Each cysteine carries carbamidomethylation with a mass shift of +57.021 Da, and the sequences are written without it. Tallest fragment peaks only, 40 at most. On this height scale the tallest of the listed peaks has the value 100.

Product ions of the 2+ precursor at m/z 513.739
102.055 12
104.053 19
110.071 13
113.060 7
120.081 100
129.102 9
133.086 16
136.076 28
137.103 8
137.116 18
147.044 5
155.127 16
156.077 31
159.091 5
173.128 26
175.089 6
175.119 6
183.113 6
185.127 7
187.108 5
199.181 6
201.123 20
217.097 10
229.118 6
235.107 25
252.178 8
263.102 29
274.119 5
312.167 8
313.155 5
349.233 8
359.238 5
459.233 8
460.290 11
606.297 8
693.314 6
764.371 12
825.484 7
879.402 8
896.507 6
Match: FDASFFGVH (confident, 99%)
Modifications: none
Elemental formula: C50H63N11O13
Calculated mass: 1025.4607 Da
Bonds covered: 6 of 8
Interpreted peaks: H immonium 110.071 | F immonium 120.081 | y1 156.077 | a2 235.107 | b2 263.102 | y3 312.167 | y4 459.233 | y5 606.297 | y7 764.371 | y8 879.402

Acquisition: Sampled organism(s): Homo sapiens. Experimental condition: material: breast tumour tissue (FFPE) spiked with super-SILAC mix. Note that fragmentation was by HCD.